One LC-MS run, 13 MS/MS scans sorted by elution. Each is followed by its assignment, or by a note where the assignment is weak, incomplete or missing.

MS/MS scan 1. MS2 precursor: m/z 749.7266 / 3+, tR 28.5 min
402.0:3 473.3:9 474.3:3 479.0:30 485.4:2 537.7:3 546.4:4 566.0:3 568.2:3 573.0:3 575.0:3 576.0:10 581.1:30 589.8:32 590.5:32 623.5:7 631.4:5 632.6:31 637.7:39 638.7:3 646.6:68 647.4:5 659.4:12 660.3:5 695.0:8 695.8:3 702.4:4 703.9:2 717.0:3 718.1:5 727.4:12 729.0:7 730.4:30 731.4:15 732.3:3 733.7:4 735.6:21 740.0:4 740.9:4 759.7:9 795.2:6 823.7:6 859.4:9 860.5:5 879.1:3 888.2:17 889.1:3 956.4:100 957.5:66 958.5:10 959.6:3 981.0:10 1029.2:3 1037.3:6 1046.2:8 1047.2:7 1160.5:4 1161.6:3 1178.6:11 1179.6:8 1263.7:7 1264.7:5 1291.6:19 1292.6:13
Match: [+229.1629]-TRWETTSSIPEAGEGQIR
Conf.: very strong, 99%
Runners-up: none
Mods: a TMT 6/10/11-plex tag on the N-terminus
Monoisotopic mass: 2246.1494 Da
Protein match: Iron-sulfur cluster assembly 2 homolog, mitochondrial (Isca2, Q9DCB8)
Residues: 34-51
Measured neutral mass: 2246.158 Da
Identified fragments: 473.3 (y4), 474.3 (y4 isotope), 479.0 (y9(2+)), 546.4 (b7(2+)), 589.8 (b8(2+)), 646.6 (b9(2+)), 659.4 (y6), 660.3 (y6 isotope), 695.0 (b10(2+)), 730.4 (y7), 731.4 (y7 isotope), 759.7 (b11(2+)), 859.4 (y8), 860.5 (y8 isotope), 888.2 (b14(2+)), 956.4 (y9), 957.5 (y9 isotope), 981.0 (b16(2+)), 1037.3 (b17(2+)), 1178.6 (b8), 1179.6 (b8 isotope), 1291.6 (b9), 1292.6 (b9 isotope)

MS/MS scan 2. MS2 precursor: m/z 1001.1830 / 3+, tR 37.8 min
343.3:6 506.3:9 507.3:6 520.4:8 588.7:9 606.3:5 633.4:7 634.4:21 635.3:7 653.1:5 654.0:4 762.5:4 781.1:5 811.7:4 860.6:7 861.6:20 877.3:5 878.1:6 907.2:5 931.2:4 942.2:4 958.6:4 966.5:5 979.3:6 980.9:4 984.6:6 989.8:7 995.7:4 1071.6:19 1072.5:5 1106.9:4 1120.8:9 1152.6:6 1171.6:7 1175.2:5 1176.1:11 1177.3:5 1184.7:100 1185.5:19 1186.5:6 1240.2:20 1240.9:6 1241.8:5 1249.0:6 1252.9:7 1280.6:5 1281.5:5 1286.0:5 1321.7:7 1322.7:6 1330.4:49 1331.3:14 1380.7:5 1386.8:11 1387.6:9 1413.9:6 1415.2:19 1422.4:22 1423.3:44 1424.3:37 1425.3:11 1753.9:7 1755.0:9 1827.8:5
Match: [+229.1629]-LYQPEYQ[+0.9840]EVSTEEQREEISGK[+229.1629]
Conf.: weak, 40%
Runners-up: [+229.1629]-LYQPEYQEVSTEEQ[+0.9840]REEISGK[+229.1629] (very weak, 20%); [+229.1629]-LYQPEYQEVSTEEQREEISGK[+229.1629] selected as M+1 (very weak, 15%); [+229.1629]-LYQ[+0.9840]PEYQEVSTEEQREEISGK[+229.1629] (very weak, 5%); something else (very weak, 20%)
Protein match: Hypoxia up-regulated protein 1 (Hyou1, Q9JKR6)
Residues: 754-774
Measured neutral mass: 3000.527 Da
Identified fragments for the leading candidate: 343.3 (b1), 506.3 (b2), 520.4 (y3), 588.7 (y8(2+)), 606.3 (a3), 633.4 (y4), 634.4 (b3), 635.3 (b3 isotope), 653.1 (y9(2+)), 762.5 (y5), 811.7 (y12(2+)), 860.6 (b5), 1071.6 (y16(2+)), 1120.8 (b16(2+)), 1152.6 (b7), 1184.7 (y18(2+)), 1185.5 (b17(2+)), 1281.5 (b8), 1330.4 (y20(2+)), 1380.7 (b9)

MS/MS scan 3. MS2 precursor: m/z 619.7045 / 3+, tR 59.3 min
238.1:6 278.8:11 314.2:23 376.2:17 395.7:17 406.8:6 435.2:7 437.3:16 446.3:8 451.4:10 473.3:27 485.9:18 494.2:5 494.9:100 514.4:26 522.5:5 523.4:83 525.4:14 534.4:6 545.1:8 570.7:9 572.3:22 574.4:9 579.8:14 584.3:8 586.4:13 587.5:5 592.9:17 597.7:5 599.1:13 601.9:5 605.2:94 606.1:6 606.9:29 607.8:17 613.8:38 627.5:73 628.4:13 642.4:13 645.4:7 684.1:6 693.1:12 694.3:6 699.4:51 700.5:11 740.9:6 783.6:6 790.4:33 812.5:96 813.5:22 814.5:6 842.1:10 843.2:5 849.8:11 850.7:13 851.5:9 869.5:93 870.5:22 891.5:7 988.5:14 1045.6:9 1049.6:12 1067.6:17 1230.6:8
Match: [+229.1629]-DQLLLGPT[-18.0106]YATPK[+229.1629]
Conf.: weak, 40%
Runners-up: [+229.1629]-DQLLLGPTYAT[-18.0106]PK[+229.1629] (very weak, 15%); something else (weak, 45%)
Measured neutral mass: 1856.092 Da
Identified fragments for the leading candidate: 376.2 (y1), 406.8 (b5(2+)), 435.2 (b6(2+)), 437.3 (y6-H2O(2+)), 446.3 (y6(2+)), 473.3 (y2), 485.9 (y7-H2O(2+)), 494.9 (y7(2+)), 514.4 (y8-H2O(2+)), 523.4 (y8(2+)), 525.4 (b8(2+)), 574.4 (y3), 579.8 (y9(2+)), 586.4 (b3), 587.5 (b3 isotope), 606.9 (b9(2+)), 613.8 (precursor-H2O(3+)), 627.5 (y10-H2O(2+) or y4-H2O), 642.4 (b10(2+)), 645.4 (y4), 693.1 (y11(2+) or b11(2+)), 699.4 (b4), 700.5 (b4 isotope), 790.4 (y5-H2O), 812.5 (b5), 813.5 (b5 isotope), 869.5 (b6), 870.5 (b6 isotope), 891.5 (y6), 988.5 (y7), 1045.6 (y8), 1049.6 (b8)

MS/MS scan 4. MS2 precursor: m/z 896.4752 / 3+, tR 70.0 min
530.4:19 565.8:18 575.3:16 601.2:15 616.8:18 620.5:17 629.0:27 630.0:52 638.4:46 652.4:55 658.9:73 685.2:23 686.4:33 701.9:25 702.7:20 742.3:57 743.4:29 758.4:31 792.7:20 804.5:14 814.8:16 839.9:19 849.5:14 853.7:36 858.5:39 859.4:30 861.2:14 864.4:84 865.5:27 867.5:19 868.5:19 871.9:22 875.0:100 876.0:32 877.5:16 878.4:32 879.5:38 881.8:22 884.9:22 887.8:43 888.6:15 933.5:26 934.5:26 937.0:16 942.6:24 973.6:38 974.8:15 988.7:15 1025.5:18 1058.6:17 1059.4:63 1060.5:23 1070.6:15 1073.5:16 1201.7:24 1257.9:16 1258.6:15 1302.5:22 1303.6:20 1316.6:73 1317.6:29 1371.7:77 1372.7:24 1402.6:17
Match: [+229.1629]-VVPLPGPP[+15.9949]GAAGLP[+15.9949]GSP[+15.9949]GFP[+15.9949]GPQGDR
Conf.: very weak, 25%
Runners-up: [+229.1629]-VVPLP[+15.9949]GPPGAAGLP[+15.9949]GSP[+15.9949]GFP[+15.9949]GPQGDR (very weak, 10%); something else (moderate, 65%)
Measured neutral mass: 2686.404 Da
Identified fragments for the leading candidate: 530.4 (y10(2+) or b9(2+)), 629.0 (y6), 638.4 (b4), 658.9 (y13(2+)), 686.4 (b13(2+)), 742.3 (y7), 743.4 (y7 isotope), 814.8 (y17(2+) or b16(2+)), 973.6 (b19(2+)), 1025.5 (y22(2+)), 1058.6 (b21(2+)), 1059.4 (y10), 1060.5 (y10 isotope), 1201.7 (b11), 1258.6 (b12), 1316.6 (y13), 1317.6 (y13 isotope), 1371.7 (b13), 1372.7 (b13 isotope)

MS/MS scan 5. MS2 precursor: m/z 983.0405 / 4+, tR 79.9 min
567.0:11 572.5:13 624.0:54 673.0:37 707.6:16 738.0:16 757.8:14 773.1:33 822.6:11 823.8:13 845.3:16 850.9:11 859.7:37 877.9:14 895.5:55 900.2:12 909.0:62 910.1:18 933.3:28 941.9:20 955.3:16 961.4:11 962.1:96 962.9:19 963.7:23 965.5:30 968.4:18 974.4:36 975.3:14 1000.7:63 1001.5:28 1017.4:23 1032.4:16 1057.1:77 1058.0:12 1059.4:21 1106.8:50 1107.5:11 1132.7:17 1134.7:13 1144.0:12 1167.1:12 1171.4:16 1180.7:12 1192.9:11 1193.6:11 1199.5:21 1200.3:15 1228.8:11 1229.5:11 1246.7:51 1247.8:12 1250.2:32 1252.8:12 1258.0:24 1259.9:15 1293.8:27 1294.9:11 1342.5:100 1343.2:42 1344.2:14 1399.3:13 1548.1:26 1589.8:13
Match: [+229.1629]-K[+229.1629]TFPTVNPSTGEVIC[+125.0477]QVAEGNK[+229.1629]EDVD[-18.0106]K[+229.1629]
Conf.: moderate, 70%
Runners-up: [+229.1629]-K[+229.1629]TFPTVNPSTGEVIC[+125.0477]QVAEGNK[+229.1629]ED[-18.0106]VDK[+229.1629] (very weak, 10%); [+229.1629]-K[+229.1629]TFPTVNPSTGEVIC[+125.0477]QVAEGNK[+229.1629]E[-18.0106]DVDK[+229.1629] (very weak, 5%); something else (very weak, 15%)
Protein match: Aldehyde dehydrogenase, mitochondrial (Aldh2, P47738)
Residues: 54-80
Measured neutral mass: 3928.133 Da
Identified fragments for the leading candidate: 567.0 (b6(2+)), 572.5 (y3), 624.0 (b7(2+)), 773.1 (y10(2+)), 822.6 (y11(2+)), 859.7 (b12(2+)), 895.5 (y20(3+)), 900.2 (b13-H2O(2+)), 909.0 (b13(2+)), 933.3 (y21(3+)), 965.5 (b14(2+)), 1000.7 (y13(2+)), 1032.4 (y24(3+)), 1057.1 (y14(2+)), 1106.8 (y15(2+)), 1132.7 (b6), 1134.7 (b16-H2O(2+)), 1144.0 (b16(2+)), 1171.4 (y16(2+)), 1193.6 (b17(2+)), 1228.8 (b18(2+) or b7-H2O), 1246.7 (b7), 1247.8 (b7 isotope), 1250.2 (y18(2+)), 1342.5 (y20(2+)), 1399.3 (y21(2+)), 1548.1 (y24(2+))

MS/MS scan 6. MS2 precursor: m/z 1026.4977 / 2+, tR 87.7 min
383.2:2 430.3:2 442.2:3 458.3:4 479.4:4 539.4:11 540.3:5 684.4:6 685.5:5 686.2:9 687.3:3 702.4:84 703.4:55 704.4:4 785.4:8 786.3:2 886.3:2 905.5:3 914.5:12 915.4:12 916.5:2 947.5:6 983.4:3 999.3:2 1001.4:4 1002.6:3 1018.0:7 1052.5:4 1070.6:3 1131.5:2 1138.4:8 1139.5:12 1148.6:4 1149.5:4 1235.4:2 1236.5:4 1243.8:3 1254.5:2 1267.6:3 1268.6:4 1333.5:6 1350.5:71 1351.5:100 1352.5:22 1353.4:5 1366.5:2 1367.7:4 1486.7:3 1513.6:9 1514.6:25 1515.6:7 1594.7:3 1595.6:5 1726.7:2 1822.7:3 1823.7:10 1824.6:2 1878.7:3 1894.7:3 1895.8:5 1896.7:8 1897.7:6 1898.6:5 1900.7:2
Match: [+229.1629]-PMC[+125.0477]VESFSDYPPLGR
Conf.: very strong, 99%
Runners-up: none
Mods: a TMT 6/10/11-plex tag on the N-terminus and N-ethylmaleimide on C3
Monoisotopic mass: 2050.9695 Da
Protein match: Elongation factor 1-alpha 1 (Eef1a1, P10126)
Residues: 409-423
Measured neutral mass: 2050.981 Da
Identified fragments: 430.3 (a2), 442.2 (y4), 458.3 (b2), 539.4 (y5), 540.3 (y5 isotope), 686.2 (b3), 687.3 (b3 isotope), 702.4 (y6), 785.4 (b4), 786.3 (b4 isotope), 914.5 (b5), 983.4 (b6-H2O), 1001.4 (b6), 1002.6 (b6 isotope), 1138.4 (y10), 1148.6 (b7), 1235.4 (b8), 1267.6 (y11), 1350.5 (b9), 1366.5 (y12), 1513.6 (b10), 1594.7 (y13)

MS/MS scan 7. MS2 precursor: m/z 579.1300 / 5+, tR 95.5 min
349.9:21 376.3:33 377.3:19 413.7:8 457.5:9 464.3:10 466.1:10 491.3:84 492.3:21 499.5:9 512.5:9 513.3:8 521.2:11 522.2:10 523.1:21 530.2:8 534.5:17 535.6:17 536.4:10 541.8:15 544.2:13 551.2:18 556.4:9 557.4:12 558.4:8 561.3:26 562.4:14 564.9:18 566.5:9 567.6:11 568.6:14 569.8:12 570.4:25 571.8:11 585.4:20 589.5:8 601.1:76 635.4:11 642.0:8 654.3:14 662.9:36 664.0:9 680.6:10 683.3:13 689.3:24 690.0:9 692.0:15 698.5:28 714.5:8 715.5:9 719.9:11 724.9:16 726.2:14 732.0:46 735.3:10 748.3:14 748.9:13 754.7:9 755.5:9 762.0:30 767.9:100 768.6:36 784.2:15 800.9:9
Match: [+229.1629]-IQNLQSQIDLLAPTHLDNGVDK[+229.1629] selected as M+1
Conf.: moderate, 80%
Runners-up: something else (very weak, 20%)
Measured neutral mass: 2890.614 Da (M+1 peak)
Identified fragments: 376.3 (y1), 413.7 (b5(2+)), 491.3 (y2), 492.3 (y2 isotope), 557.4 (a3), 585.4 (b3), 662.9 (y10(2+)), 698.5 (b4 or y11(2+)), 732.0 (y18(3+)), 784.2 (b12(2+))

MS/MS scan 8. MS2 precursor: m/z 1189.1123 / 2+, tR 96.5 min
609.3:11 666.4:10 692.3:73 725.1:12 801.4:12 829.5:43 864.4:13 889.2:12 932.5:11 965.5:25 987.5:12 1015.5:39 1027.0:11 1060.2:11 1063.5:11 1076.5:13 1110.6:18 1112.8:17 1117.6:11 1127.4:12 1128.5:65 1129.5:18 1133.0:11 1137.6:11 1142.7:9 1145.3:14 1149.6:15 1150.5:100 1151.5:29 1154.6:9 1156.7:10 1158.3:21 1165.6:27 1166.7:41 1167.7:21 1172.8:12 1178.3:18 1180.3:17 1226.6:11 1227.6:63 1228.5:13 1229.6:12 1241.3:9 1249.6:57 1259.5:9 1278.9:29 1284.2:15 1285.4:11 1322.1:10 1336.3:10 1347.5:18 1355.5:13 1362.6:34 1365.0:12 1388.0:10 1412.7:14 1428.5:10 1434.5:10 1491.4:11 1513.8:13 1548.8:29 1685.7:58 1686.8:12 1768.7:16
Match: [+229.1629]-TFMGYWIVGQTGN[+0.9840]GMQK[+229.1629]
Conf.: very strong, 99%
Runners-up: none
Mods: a TMT 6/10/11-plex tag on the N-terminus, deamidation on N13 and a TMT 6/10/11-plex tag on K17
Monoisotopic mass: 2376.2012 Da
Protein match: von Willebrand factor A domain-containing protein 8 (Vwa8, Q8CC88)
Residues: 1045-1061
Measured neutral mass: 2376.210 Da
Identified fragments: 609.3 (b3), 666.4 (b4), 692.3 (y4), 801.4 (a5), 829.5 (b5), 864.4 (y6), 965.5 (y7), 987.5 (a6), 1015.5 (b6), 1076.5 (y8-NH3), 1128.5 (b7), 1129.5 (b7 isotope), 1150.5 (y9), 1151.5 (y9 isotope), 1180.3 (precursor-H2O(2+)), 1227.6 (b8), 1228.5 (b8 isotope), 1249.6 (y10), 1362.6 (y11), 1412.7 (b10), 1513.8 (b11), 1548.8 (y12), 1685.7 (b13), 1686.8 (b13 isotope), 1768.7 (y14)

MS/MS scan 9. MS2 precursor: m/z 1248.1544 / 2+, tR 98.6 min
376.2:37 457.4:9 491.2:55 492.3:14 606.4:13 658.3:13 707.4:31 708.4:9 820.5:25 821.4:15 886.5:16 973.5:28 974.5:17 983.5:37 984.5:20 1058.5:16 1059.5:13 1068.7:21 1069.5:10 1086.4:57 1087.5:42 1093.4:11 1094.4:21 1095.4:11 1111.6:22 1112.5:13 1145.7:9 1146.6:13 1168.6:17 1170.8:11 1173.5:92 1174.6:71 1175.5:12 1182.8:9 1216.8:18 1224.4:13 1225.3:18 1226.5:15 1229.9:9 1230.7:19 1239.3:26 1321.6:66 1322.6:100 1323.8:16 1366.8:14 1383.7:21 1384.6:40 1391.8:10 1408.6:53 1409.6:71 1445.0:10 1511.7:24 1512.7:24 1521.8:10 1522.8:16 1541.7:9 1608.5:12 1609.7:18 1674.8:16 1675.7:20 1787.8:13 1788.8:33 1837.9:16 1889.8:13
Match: [+229.1629]-VQSNC[+125.0477]SLSPIQYLTDDK[+229.1629] selected as M+1
Conf.: very strong, 98%
Runners-up: none
Mods: a TMT 6/10/11-plex tag on the N-terminus, N-ethylmaleimide on C5 and a TMT 6/10/11-plex tag on K17
Monoisotopic mass: 2493.2827 Da
Protein match: von Willebrand factor A domain-containing protein 5A (Vwa5a, Q99KC8)
Residues: 195-211
Measured neutral mass: 2494.294 Da (M+1 peak)
Identified fragments: 376.2 (y1), 457.4 (b2), 491.2 (y2), 492.3 (y2 isotope), 606.4 (y3), 658.3 (b4), 707.4 (y4), 708.4 (y4 isotope), 820.5 (y5), 821.4 (y5 isotope), 886.5 (b5), 973.5 (b6), 974.5 (b6 isotope), 983.5 (y6), 984.5 (y6 isotope), 1058.5 (a7), 1086.4 (b7), 1087.5 (b7 isotope), 1094.4 (y7-NH3), 1095.4 (y7-NH3 isotope), 1111.6 (y7), 1112.5 (y7 isotope), 1173.5 (b8), 1174.6 (b8 isotope), 1321.6 (y9), 1383.7 (b10), 1408.6 (y10), 1511.7 (b11), 1512.7 (b11 isotope), 1521.8 (y11), 1674.8 (b12), 1675.7 (b12 isotope), 1787.8 (b13)

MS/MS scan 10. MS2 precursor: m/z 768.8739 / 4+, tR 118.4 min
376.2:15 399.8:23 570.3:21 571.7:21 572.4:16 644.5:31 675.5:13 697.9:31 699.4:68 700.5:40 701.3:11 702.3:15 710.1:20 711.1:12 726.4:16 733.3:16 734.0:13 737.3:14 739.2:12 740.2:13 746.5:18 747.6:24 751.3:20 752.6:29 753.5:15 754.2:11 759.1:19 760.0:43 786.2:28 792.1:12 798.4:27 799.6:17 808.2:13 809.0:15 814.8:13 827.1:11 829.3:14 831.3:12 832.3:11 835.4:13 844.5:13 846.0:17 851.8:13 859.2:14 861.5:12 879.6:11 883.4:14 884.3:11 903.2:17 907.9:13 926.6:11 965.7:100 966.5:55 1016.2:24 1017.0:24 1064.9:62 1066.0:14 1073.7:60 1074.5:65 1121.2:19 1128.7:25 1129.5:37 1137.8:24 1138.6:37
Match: [+229.1629]-GIAVEVQDTPNAC[+125.0477]ATFNFLC[+125.0477]HEGR selected as M+1
Conf.: weak, 60%
Runners-up: something else (weak, 40%)
Measured neutral mass: 3071.466 Da (M+1 peak)
Identified fragments: 570.3 (b4), 699.4 (b5), 700.5 (b5 isotope), 726.4 (y5), 798.4 (b6), 799.6 (b6 isotope), 827.1 (b13(2+)), 926.6 (b7), 965.7 (y15(2+)), 1016.2 (y16(2+)), 1073.7 (y17(2+)), 1137.8 (y18(2+))

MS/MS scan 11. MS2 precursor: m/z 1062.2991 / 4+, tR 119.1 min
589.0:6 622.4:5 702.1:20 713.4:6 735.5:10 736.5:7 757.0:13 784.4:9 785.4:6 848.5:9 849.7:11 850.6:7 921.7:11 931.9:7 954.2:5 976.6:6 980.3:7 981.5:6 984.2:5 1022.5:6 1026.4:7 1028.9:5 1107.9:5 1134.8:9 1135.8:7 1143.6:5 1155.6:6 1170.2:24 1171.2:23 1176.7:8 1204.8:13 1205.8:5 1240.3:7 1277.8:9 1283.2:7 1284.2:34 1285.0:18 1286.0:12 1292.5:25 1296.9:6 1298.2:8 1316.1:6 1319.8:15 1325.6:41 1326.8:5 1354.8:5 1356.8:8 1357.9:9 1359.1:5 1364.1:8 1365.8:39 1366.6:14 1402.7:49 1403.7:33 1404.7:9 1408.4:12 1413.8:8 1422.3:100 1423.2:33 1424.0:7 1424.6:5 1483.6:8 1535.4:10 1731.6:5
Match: [+229.1629]-QGIGQAPVSATEDSEIRNNAAC[+125.0477]YLPEISQLLNHVPR selected as M+1
Conf.: strong, 90%
Runners-up: none
Mods: a TMT 6/10/11-plex tag on the N-terminus and N-ethylmaleimide on C22
Monoisotopic mass: 4244.1487 Da
Protein match: AarF domain-containing protein kinase 1 (Adck1, Q9D0L4)
Residues: 391-426
Measured neutral mass: 4245.167 Da (M+1 peak)
Identified fragments: 589.0 (y10(2+)), 622.4 (y5), 702.1 (y12(2+)), 713.4 (b5), 735.5 (y6), 784.4 (b6), 848.5 (y7), 849.7 (y21(3+)), 921.7 (y23(3+)), 976.6 (y8), 1134.8 (b20(2+)), 1170.2 (b21(2+)), 1176.7 (y10), 1277.8 (y34(3+)), 1284.2 (b22(2+)), 1292.5 (b33(3+)), 1325.6 (b34(3+)), 1357.9 (b35(3+)), 1365.8 (b23(2+)), 1402.7 (y12), 1403.7 (y12 isotope), 1422.3 (b24(2+)), 1483.6 (b13), 1535.4 (b26(2+)), 1731.6 (y30(2+))

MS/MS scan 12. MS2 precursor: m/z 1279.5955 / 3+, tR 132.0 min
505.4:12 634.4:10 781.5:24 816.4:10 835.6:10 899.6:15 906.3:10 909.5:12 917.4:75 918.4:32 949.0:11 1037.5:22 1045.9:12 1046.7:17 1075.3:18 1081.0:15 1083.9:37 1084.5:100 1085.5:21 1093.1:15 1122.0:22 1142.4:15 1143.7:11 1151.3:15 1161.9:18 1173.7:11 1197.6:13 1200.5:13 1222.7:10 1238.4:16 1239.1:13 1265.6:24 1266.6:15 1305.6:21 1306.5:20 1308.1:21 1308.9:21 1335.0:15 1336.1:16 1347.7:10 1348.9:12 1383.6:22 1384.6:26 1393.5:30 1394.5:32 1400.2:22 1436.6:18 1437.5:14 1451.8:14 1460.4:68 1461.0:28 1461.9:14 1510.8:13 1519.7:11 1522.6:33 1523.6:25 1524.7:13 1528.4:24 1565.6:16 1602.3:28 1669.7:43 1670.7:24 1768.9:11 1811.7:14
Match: [+229.1629]-ELDQTTPQYMENMEQVFEQC[+125.0477]QQFEEK[+229.1629] selected as M+1
Conf.: moderate, 70%
Runners-up: [+229.1629]-ELDQTTPQYMEN[+0.9840]MEQVFEQC[+125.0477]QQFEEK[+229.1629] (very weak, 10%); [+229.1629]-ELDQTTPQ[+0.9840]YMENMEQVFEQC[+125.0477]QQFEEK[+229.1629] (very weak, 10%)
Protein match: Protein kinase C and casein kinase substrate in neurons protein 2 (Pacsin2, Q9WVE8)
Residues: 214-239
Measured neutral mass: 3835.765 Da (M+1 peak)
Identified fragments for the leading candidate: 505.4 (y2), 634.4 (y3), 781.5 (y4), 816.4 (b5), 906.3 (b13(2+)), 909.5 (y5), 917.4 (b6), 918.4 (b6 isotope), 949.0 (y12(2+)), 1037.5 (y6), 1083.9 (b16(2+)), 1142.4 (b8), 1200.5 (y16(2+)), 1265.6 (y7), 1266.6 (y7 isotope), 1305.6 (b9), 1306.5 (b9 isotope), 1347.7 (y18(2+)), 1393.5 (y8), 1394.5 (y8 isotope), 1400.2 (b20(2+)), 1436.6 (b10), 1437.5 (b10 isotope), 1460.4 (y20(2+)), 1510.8 (y21(2+)), 1522.6 (y9), 1523.6 (y9 isotope), 1528.4 (b22(2+)), 1565.6 (b11), 1669.7 (y10), 1670.7 (y10 isotope), 1768.9 (y11)

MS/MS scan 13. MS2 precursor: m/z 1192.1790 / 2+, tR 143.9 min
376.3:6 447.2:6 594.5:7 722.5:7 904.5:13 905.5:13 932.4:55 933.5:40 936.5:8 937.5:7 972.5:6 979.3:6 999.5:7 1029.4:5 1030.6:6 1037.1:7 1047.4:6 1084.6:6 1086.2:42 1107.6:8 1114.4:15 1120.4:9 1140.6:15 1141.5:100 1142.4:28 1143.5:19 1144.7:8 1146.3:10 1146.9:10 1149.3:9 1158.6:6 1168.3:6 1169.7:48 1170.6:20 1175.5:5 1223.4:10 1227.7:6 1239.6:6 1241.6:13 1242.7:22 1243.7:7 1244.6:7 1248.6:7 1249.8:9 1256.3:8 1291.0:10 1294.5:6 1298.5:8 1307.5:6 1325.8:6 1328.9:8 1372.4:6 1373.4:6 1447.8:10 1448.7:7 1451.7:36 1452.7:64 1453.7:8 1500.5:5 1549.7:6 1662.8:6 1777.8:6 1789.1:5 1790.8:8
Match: [+229.1629]-TYLD[-18.0106]VEPITGFTLQFAK[+229.1629]
Conf.: weak, 40%
Runners-up: [+229.1629]-TYLDVE[-18.0106]PITGFTLQFAK[+229.1629] (very weak, 25%); [+229.1629]-T[-18.0106]YLDVEPITGFTLQFAK[+229.1629] (very weak, 20%)
Protein match: Platelet glycoprotein 4 (Cd36, Q08857)
Residues: 369-385
Measured neutral mass: 2382.343 Da
Identified fragments for the leading candidate: 376.3 (y1), 447.2 (y2), 594.5 (y3), 722.5 (y4), 904.5 (a6), 932.4 (b6), 933.5 (b6 isotope), 936.5 (y6), 1029.4 (b7), 1140.6 (y8), 1241.6 (y9), 1447.8 (b11), 1448.7 (b11 isotope), 1451.7 (y11), 1662.8 (y13-NH3)

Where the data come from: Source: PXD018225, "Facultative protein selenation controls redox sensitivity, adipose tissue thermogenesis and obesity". Sampled organism(s): Mus musculus. Digestion was done with trypsin. Run on LTQ Orbitrap Velos, fragmented with CID. The fragment scans are low resolution (about ±0.5 m/z).